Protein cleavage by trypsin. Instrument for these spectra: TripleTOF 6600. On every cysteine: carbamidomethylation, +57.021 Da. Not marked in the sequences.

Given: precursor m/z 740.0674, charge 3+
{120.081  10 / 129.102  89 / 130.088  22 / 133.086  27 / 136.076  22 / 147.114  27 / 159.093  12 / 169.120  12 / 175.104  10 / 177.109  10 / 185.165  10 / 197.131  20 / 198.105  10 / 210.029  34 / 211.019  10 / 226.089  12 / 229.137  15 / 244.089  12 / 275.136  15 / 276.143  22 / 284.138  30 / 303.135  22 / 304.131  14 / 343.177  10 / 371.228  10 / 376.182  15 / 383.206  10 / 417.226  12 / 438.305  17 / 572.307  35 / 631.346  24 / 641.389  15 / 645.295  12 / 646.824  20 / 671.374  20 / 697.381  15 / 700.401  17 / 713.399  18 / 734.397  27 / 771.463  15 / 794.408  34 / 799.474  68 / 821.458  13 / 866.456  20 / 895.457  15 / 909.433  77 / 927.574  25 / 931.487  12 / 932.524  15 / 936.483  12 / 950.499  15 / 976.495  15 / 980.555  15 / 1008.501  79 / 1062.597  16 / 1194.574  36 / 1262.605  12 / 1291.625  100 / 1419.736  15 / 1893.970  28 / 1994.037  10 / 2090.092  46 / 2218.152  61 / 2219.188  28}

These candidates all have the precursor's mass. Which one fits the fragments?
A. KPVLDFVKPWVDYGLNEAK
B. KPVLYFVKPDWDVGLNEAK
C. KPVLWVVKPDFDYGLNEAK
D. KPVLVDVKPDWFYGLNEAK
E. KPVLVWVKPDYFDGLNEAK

A, that is, KPVLDFVKPWVDYGLNEAK. A count of matched b and y ions gives 14 for A, 5 for B, 7 for C, 6 for D and 5 for E.

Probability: 99%
Fragment assignments: 120.08 = immonium F, 129.10 = y1-H2O, 130.09 = y1-NH3, 136.08 = immonium Y, 147.11 = y1, 159.09 = immonium W, 197.13 = internal-PV, 284.14 = internal-PW, 383.21 = internal-PWV, 438.31 = b4, 572.31 = internal-PVLDF, 631.35 = y6, 671.37 = internal-PVLDFV, 700.40 = b6, 734.40 = p-NH3+++, 794.41 = y7, 799.47 = b7, 909.43 = y8, 927.57 = b8, 1008.50 = y9, 1194.57 = y10, 1291.63 = y11, 1419.74 = y12, 1893.97 = y16, 2090.09 = y18